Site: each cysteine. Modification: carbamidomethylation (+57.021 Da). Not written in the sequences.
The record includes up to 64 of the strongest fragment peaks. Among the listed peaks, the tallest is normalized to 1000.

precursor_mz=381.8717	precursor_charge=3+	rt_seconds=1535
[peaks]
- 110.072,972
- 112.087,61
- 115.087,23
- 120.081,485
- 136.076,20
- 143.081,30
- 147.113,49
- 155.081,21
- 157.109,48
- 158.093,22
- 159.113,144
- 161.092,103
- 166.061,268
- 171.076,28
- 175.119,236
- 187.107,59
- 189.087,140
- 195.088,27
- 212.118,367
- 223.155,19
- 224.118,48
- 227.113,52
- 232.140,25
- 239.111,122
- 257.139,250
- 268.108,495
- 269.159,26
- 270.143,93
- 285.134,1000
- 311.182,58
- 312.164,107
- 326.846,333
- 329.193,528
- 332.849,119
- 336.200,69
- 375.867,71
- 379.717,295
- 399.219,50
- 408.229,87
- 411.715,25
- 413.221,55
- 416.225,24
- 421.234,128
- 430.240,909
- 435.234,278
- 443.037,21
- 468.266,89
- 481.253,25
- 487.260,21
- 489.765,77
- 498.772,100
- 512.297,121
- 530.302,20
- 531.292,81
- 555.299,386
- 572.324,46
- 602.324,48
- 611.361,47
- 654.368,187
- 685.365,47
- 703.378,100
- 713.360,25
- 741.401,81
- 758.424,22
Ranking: {"FHTSVSRPGR": "99%"}
Theoretical neutral mass: 1142.5945 Da; Precursor mass error: -1.1 ppm; Bond coverage: 8 of 9; Protein: HLA class I histocompatibility antigen, alpha chain E (HLA-E, P13747)
Marked peaks:
110.072 imm. H
112.087 imm. R-NH3
120.081 imm. F
155.081 int. PG
157.109 y1-H2O
158.093 y1-NH3
159.113 int. SV-CO
161.092 int. TS-CO
171.076 int. TS-H2O
175.119 y1
187.107 int. SV
189.087 int. TS
232.140 y2
257.139 a2
285.134 b2
311.182 y3-H2O
312.164 y3-NH3
329.193 y3
332.849 y9^3
336.200 y6^2
375.867 parent-H2O^3
379.717 y7^2
421.234 y8-H2O^2
430.240 y8^2
468.266 y4-NH3
489.765 y9-H2O^2
498.772 y9^2
555.299 y5-NH3
572.324 y5
654.368 y6-NH3
741.401 y7-NH3
758.424 y7

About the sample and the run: The sample was prepared from Homo sapiens. Precursor fragmentation: HCD.